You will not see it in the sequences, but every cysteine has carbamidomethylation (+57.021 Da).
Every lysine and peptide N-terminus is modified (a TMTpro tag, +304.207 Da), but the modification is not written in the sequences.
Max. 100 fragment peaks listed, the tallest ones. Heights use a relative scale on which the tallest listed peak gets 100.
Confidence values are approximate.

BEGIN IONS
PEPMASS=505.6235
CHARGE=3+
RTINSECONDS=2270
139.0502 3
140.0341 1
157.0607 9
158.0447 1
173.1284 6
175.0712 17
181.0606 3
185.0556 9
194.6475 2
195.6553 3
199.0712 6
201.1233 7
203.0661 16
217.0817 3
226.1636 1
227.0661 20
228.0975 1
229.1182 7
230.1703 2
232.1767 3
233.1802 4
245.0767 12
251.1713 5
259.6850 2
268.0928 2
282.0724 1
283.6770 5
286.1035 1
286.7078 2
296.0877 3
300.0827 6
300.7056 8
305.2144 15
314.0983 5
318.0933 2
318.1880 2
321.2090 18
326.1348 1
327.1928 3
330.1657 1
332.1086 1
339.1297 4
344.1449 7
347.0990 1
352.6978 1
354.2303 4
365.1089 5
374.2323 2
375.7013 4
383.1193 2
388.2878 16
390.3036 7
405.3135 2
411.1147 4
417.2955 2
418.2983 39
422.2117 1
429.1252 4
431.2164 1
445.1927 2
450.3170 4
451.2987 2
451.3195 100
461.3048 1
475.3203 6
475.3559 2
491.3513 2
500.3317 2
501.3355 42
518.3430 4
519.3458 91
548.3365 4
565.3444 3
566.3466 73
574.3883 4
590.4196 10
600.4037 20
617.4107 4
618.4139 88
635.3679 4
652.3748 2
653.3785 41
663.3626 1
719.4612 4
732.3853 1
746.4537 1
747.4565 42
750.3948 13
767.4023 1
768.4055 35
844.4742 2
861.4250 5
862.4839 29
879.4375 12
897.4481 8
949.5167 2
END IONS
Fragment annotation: 451.3195 -> y1, 226.1636 -> y1^2, 566.3466 -> y2, 283.6770 -> y2^2, 653.3785 -> y3, 327.1928 -> y3^2, 768.4055 -> y4, 897.4481 -> y5, 418.2983 -> b1, 519.3458 -> b2, 618.4139 -> b3, 747.4565 -> b4, 862.4839 -> b5, 949.5167 -> b6, 548.3365 -> y2-H2O, 635.3679 -> y3-H2O, 318.1880 -> y3-H2O^2, 750.3948 -> y4-H2O, 375.7013 -> y4-H2O^2, 879.4375 -> y5-H2O, 501.3355 -> b2-H2O, 600.4037 -> b3-H2O, 844.4742 -> b5-H2O, 390.3036 -> a1, 491.3513 -> a2, 590.4196 -> a3, 719.4612 -> a4, 173.1284 -> internal TV-CO, 175.0712 -> internal DS-CO, 185.0556 -> internal DS-H2O, 201.1233 -> internal TV, 203.0661 -> internal DS, 217.0817 -> internal ED-CO, 227.0661 -> internal ED-H2O, 229.1182 -> internal VE, 245.0767 -> internal ED, 300.0827 -> internal DSD-H2O, 314.0983 -> internal EDS-H2O, 318.0933 -> internal DSD, 326.1348 -> internal VED-H2O, 330.1657 -> internal TVE, 332.1086 -> internal EDS, 344.1449 -> internal VED, 445.1927 -> internal TVED, 305.2144 -> whole tag
Putative IDs:
1. ITVEDSDK | very high
Elemental formula: C53[13C]14H113N11[15N]4O23
Theoretical neutral mass: 1513.8485 Da
Mass error: +0.1 ppm
Share of listed intensity explained: 83%
Cleavages seen: 7 of 7
Protein match: Mitochondrial disaggregase (Clpb, Q60649)
Species: Mus musculus
Observed mass: 1513.849 Da

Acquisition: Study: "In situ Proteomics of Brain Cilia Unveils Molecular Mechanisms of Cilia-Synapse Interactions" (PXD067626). The sample material stems from Mus musculus. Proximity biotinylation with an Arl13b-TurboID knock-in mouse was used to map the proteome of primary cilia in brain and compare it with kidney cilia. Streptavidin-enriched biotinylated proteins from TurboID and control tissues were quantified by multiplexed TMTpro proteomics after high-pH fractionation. Sample conditions: extract: streptavidin-enriched biotinylated proteins; fraction: fraction 3. Digestion of the proteins employed trypsin. Fragmentation mode: HCD.